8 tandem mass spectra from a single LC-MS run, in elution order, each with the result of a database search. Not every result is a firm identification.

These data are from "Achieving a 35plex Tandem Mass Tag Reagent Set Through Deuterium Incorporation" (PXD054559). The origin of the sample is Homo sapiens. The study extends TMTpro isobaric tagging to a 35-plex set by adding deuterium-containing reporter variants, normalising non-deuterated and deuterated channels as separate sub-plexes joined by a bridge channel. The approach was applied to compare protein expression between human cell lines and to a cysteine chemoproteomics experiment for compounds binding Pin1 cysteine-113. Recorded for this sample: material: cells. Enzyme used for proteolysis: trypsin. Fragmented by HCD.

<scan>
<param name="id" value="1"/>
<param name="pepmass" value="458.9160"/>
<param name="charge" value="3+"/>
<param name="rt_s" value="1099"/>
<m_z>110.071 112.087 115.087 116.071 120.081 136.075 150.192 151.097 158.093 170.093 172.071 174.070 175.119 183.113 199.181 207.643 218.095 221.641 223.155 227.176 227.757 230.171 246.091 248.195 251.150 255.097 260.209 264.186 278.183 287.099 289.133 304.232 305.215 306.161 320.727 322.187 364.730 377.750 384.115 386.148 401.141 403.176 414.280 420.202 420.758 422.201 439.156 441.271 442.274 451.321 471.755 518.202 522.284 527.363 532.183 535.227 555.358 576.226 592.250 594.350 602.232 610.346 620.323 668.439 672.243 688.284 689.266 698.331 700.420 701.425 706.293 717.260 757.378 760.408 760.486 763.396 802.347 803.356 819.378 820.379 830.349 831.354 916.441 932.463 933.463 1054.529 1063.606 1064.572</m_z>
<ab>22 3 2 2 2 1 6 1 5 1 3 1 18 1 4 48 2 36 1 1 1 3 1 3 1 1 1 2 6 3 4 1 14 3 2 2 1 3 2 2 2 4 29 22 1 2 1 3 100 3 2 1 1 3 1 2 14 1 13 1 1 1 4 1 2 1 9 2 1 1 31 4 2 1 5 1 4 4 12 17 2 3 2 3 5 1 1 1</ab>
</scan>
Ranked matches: {"[+304.2071]-HLLNGDNMR at M+1": "confident"}
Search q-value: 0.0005
Species: Homo sapiens
Marked peaks:
imm(H)	110.071
imm(R-NH3)	112.087
y1-NH3	158.093
int NG	172.071
y1	175.119
int LL-CO	199.181
int NM-CO	218.095
b1 2+	221.641
int LL	227.176
int NM	246.091
b2 2+	278.183
int NGD	287.099
y2-NH3	289.133
intact tag	305.215
y2	306.161
int NGDN	401.141
y3-NH3	403.176
a1	414.280
y3	420.202
b1	442.274
y4-NH3	518.202
a2	527.363
y4	535.227
b2	555.358
y5	592.250
b3	668.439
y6-H2O	688.284
y6-NH3	689.266
y6	706.293
y7-NH3	802.347
y7-NH3 iso1	803.356
y7	819.378
y7 iso1	820.379
y8	932.463
y8 iso1	933.463

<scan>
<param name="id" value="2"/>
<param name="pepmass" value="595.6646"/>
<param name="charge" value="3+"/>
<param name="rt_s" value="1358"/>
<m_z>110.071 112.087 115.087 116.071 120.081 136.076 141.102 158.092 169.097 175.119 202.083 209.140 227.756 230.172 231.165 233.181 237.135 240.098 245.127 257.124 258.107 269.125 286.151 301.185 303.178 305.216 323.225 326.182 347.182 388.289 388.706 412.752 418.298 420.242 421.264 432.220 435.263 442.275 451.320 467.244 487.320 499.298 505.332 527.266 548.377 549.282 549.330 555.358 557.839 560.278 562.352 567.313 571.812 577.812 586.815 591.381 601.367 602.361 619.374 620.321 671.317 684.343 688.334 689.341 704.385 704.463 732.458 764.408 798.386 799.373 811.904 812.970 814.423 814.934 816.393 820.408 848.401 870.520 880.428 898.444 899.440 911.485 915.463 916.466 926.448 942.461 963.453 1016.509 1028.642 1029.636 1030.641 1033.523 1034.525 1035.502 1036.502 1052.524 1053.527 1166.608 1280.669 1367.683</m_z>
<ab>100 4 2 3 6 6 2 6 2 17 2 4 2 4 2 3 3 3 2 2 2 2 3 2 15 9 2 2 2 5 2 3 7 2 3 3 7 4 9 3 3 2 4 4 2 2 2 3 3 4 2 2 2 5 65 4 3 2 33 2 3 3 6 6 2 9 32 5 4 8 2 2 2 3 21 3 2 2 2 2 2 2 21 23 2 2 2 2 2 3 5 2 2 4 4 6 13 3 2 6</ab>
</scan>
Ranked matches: {"[+304.2071]-LSNLHVQQQEQR at M+1": "confident"}
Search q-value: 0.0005
Species: Homo sapiens
Marked peaks:
imm(H)	110.071
imm(R-NH3)	112.087
y1-NH3	158.092
y1	175.119
int SN	202.083
int HV-CO	209.140
int HV	237.135
int QE-H2O	240.098
int QQ	257.124
int QE	258.107
y2-NH3	286.151
y2	303.178
intact tag	305.216
b1	418.298
y3	432.220
b5 2+	435.263
b2-H2O	487.320
b2	505.332
y4	560.278
a3	591.381
b3-H2O	601.367
b3	619.374
y5-NH3	671.317
y5	688.334
y5 iso1	689.341
a4	704.463
b4	732.458
y6-H2O	798.386
y6-NH3	799.373
y6	816.393
y7-NH3	898.444
y7-NH3 iso1	899.440
y7	915.463
y7 iso1	916.466
y8-NH3	1035.502
y8-NH3 iso1	1036.502
y8	1052.524
y8 iso1	1053.527

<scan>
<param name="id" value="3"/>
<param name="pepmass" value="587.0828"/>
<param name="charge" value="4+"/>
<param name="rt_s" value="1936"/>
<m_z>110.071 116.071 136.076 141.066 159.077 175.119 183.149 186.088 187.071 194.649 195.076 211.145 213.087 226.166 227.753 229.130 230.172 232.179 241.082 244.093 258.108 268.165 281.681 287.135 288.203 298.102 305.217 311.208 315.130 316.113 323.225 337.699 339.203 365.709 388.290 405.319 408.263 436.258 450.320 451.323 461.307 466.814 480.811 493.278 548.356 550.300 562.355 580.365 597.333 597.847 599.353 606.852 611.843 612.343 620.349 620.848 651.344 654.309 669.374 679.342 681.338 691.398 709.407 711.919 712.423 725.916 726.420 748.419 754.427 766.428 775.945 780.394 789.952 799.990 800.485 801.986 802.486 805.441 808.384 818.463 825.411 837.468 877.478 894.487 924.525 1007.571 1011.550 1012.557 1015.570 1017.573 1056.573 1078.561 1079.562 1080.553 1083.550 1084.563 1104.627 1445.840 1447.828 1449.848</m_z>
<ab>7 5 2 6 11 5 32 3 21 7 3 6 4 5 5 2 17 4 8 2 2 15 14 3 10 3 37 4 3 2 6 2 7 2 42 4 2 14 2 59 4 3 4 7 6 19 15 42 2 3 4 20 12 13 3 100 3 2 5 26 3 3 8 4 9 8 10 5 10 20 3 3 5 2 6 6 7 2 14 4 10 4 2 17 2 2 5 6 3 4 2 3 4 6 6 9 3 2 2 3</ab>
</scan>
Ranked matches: {"[+304.2071]-MGGEEK[+304.2071]PIGAGEEK[+304.2071] at M+1": "confident"}
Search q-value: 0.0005
Species: Homo sapiens
Marked peaks:
int GE-CO	159.077
int PI-CO	183.149
int GAG	186.088
int GE	187.071
int PI	211.145
y1 2+	226.166
int GGE	244.093
int AGE	258.108
int PIG	268.165
y2-H2O 2+	281.681
int GEE-H2O	298.102
intact tag	305.217
int GAGE	315.130
int GEE	316.113
int PIGA	339.203
a1	408.263
b1	436.258
y1	451.323
b2	493.278
b3	550.300
y2-H2O	562.355
y2	580.365
b6-H2O 2+	611.843
b6-H2O 2+ iso1	612.343
b6 2+	620.848
a4	651.344
b7 2+	669.374
b4	679.342
y3-H2O	691.398
y3	709.407
b8 2+	725.916
b8 2+ iso1	726.420
y4-H2O	748.419
b9 2+	754.427
y4	766.428
a5	780.394
b10 2+	789.952
b5	808.384
b11 2+	818.463
y5	837.468
y6	894.487
y7	1007.571
y8	1104.627

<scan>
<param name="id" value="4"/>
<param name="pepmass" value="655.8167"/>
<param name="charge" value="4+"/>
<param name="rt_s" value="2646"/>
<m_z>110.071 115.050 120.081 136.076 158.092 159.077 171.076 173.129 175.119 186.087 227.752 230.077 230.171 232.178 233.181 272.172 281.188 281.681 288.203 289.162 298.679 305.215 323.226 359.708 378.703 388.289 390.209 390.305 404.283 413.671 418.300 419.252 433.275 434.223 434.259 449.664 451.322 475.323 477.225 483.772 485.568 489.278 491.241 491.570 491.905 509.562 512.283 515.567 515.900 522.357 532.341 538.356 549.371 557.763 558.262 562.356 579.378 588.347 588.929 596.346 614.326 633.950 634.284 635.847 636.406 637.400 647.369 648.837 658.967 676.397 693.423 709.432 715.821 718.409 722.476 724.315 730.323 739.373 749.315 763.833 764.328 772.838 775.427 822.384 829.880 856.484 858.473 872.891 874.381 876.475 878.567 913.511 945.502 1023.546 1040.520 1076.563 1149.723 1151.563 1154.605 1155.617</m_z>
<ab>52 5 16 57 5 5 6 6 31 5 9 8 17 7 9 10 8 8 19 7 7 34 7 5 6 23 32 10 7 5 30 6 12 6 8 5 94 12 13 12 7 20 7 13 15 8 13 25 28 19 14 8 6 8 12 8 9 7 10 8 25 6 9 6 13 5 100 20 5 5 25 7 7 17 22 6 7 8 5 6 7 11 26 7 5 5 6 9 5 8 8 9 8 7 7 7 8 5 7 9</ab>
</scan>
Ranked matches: {"[+304.2071]-IGGDAGTSLNSNDYGYGGQK[+304.2071] and a calcium ion in place of two protons (+37.947 Da), position not fixed by the fragments": "fairly confident"}
Species: Homo sapiens
Marked peaks:
imm(Y)	136.076
int GGD	230.077
y2-NH3 2+	281.681
intact tag	305.215
a1	390.305
b1	418.300
y1	451.322
b2	475.323
b3	532.341
y2-NH3	562.356
y2	579.378
y3	636.406
b4	647.369
y4-NH3	676.397
y4	693.423
y10 2+	715.821
b5	718.409
y11-H2O 2+	763.833
y11-NH3 2+	764.328
y11 2+	772.838
b6	775.427
y5	856.484
b7-H2O	858.473
y13 2+	872.891
b7	876.475
y6	913.511
b8-H2O	945.502
y7	1076.563

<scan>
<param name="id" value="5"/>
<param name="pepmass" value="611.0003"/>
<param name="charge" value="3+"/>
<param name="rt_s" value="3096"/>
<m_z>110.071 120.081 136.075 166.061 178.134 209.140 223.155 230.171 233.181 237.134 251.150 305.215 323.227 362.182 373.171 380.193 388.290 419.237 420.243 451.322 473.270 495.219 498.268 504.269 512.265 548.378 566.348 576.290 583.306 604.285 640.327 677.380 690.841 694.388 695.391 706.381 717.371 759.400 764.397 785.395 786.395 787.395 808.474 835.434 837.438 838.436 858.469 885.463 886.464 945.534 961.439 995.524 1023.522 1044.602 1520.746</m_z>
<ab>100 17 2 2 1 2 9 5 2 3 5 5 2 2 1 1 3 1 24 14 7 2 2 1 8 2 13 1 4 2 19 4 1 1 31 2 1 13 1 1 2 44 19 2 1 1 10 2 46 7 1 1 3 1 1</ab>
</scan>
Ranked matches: {"[+304.2071]-N[+0.9840]YGFVHIEDK[+304.2071]": "confident"}
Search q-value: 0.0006
Marked peaks:
imm(H)	110.071
imm(F)	120.081
imm(Y)	136.075
int VH-CO	209.140
int HI-CO	223.155
int VH	237.134
int HI	251.150
intact tag	305.215
int HIE-H2O	362.182
int HIE	380.193
b1	420.243
y1	451.322
y5 2+	473.270
int HIED	495.219
b6 2+	512.265
y2	566.348
b2	583.306
b3	640.327
y3-H2O	677.380
b9 2+	690.841
y3	695.391
y9 2+	706.381
a4	759.400
b4	787.395
y4	808.474
a5	858.469
b5	886.464
y5	945.534
a6	995.524
b6	1023.522
y6	1044.602

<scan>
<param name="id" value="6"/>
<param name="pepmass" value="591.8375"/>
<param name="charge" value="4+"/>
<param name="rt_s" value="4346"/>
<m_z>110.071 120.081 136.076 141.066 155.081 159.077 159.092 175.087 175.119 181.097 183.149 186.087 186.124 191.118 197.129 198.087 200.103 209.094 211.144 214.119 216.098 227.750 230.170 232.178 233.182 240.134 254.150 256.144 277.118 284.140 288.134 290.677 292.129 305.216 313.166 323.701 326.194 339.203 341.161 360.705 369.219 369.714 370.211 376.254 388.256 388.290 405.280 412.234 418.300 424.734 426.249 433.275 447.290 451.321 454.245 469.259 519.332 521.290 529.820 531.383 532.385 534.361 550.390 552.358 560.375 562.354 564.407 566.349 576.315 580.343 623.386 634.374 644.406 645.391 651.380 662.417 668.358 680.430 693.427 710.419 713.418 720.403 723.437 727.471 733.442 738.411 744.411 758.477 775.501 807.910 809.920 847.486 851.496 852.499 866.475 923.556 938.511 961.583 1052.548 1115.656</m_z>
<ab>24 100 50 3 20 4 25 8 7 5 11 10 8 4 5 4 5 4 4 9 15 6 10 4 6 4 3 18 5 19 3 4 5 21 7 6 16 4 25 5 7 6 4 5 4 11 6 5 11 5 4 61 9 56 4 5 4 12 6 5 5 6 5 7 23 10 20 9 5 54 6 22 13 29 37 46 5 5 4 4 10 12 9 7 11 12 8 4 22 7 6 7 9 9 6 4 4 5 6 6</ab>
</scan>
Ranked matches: no reliable match

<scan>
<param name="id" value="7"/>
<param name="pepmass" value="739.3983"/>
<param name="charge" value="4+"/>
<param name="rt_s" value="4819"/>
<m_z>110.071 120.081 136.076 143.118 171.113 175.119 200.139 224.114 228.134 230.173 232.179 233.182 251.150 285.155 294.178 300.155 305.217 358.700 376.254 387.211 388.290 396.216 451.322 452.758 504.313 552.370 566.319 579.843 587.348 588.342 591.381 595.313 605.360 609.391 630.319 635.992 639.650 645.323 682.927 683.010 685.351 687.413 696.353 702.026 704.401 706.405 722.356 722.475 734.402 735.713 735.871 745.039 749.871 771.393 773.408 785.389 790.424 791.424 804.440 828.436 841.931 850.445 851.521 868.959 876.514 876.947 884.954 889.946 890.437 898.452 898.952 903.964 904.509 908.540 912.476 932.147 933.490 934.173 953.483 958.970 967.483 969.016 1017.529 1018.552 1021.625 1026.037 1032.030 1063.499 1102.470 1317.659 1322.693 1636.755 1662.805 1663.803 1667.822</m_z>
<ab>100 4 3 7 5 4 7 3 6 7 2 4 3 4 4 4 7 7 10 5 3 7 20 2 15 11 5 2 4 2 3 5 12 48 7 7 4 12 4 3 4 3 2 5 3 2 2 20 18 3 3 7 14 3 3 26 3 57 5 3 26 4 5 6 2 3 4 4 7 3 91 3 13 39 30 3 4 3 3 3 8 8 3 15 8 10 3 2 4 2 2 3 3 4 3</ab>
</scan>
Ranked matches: unassigned

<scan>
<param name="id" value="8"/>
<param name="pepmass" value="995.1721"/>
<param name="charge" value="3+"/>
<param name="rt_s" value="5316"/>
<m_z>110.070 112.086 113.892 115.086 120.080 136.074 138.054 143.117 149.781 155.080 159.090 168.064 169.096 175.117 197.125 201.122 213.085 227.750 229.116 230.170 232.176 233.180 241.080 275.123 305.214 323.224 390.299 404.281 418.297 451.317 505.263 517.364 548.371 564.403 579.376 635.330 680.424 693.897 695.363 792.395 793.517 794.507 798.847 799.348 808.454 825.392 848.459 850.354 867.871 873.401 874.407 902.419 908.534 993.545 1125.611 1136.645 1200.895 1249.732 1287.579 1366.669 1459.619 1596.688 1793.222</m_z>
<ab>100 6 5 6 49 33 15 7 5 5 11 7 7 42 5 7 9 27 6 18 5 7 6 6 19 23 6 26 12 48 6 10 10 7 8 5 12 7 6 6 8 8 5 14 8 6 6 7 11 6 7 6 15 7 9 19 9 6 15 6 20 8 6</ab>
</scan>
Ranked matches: {"[+304.2071]-VLYIDIDIHHGDGVEEAFYTTDR at M+1": "confident"}
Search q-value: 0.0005
Marked peaks:
imm(H)	110.070
imm(R-NH3)	112.086
imm(F)	120.080
imm(Y)	136.074
y1	175.117
int ID-CO	201.122
int ID	229.116
int HH	275.123
intact tag	305.214
b1	404.281
int LYID	505.263
b2	517.364
b3	680.424
b9 2+	693.897
b4	793.517
y14 2+	798.847
y14 2+ iso1	799.348
b12 2+	848.459
y7	873.401
y7 iso1	874.407
b5	908.534
b7	1136.645
b8	1249.732
y11	1287.579
y13	1459.619
y14	1596.688